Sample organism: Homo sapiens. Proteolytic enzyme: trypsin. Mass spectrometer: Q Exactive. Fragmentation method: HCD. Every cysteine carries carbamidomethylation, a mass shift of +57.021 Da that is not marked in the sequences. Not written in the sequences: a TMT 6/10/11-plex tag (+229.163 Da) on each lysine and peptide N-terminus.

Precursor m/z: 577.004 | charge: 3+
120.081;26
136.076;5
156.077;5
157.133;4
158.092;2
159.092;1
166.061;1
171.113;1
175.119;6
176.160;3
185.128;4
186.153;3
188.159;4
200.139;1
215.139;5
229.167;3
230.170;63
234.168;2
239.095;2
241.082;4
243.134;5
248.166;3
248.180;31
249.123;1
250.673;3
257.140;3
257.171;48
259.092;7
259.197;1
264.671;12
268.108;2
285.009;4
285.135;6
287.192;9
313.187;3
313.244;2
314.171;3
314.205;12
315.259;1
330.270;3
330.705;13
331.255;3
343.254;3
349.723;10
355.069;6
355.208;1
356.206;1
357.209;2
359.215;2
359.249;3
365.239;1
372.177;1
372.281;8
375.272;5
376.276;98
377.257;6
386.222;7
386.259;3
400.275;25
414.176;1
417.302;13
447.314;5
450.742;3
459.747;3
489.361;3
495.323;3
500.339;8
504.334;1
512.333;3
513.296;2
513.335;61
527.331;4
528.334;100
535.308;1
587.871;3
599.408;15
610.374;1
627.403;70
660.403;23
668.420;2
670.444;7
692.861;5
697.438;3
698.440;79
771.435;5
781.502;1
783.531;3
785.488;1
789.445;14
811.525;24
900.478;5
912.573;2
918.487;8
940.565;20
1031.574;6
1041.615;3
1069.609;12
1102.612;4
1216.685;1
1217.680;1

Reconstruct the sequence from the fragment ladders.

A neutral mass of 1727.990 Da follows from the precursor at m/z 577.004 with charge 3+.

Start at 19.018 (water plus a proton) and follow the y series from the C-terminus:
y1 376.276: +357.258 = K(+229.16)
y2 513.335: +137.059 = H
y3 660.403: +147.068 = F
y4 789.445: +129.042 = E
y5 918.487: +129.042 = E
y6 1031.574: +113.087 = L/I
y7 1102.612: +71.038 = A
Mass difference, last y ion to MH+: 626.39 = a stretch of undetermined residues

b-ion series, N-terminus onward, starting at 1.007 (a proton):
b1 287.192: +286.185 = G with the terminal +229.16
b2 400.275: +113.083 = L/I
b3 528.334: +128.059 = Q
b4 627.403: +99.069 = V
b5 698.440: +71.037 = A
b6 811.525: +113.085 = L/I
b7 940.565: +129.040 = E
b8 1069.609: +129.044 = E
b9 1216.685: +147.076 = F
Final b -> MH+ less water: 494.30 = a gap (could be H + K(+229.16), in either order)

The sequence assigned to this spectrum is GLQVALEEFHK, and its computed mass is 1727.998 Da. Caveat: nothing in these steps tells L from I.

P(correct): 99%
Matched peaks: 376.276: y1, 513.335: y2, 257.171: y2^2, 660.403: y3, 330.705: y3^2, 789.445: y4, 918.487: y5, 459.747: y5^2, 1031.574: y6, 1102.612: y7, 287.192: b1, 400.275: b2, 528.334: b3, 627.403: b4, 698.440: b5, 811.525: b6, 940.565: b7, 1069.609: b8, 1216.685: b9, 359.249: y1-NH3, 495.323: y2-H2O, 771.435: y4-H2O, 386.222: y4-H2O^2, 900.478: y5-H2O, 450.742: y5-H2O^2, 610.374: b4-NH3, 259.197: a1, 372.281: a2, 500.339: a3, 599.408: a4, 670.444: a5, 783.531: a6, 912.573: a7, 1041.615: a8, 157.133: internal AL-CO, 171.113: internal VA, 185.128: internal AL, 215.139: internal LE-CO, 241.082: internal EE-H2O, 243.134: internal LE, 257.140: internal FH-CO, 259.092: internal EE, 285.135: internal FH, 314.171: internal ALE, 372.177: internal LEE, 414.176: internal EFH, 120.081: F immonium, 230.170: intact tag, 1217.680: b9 isotope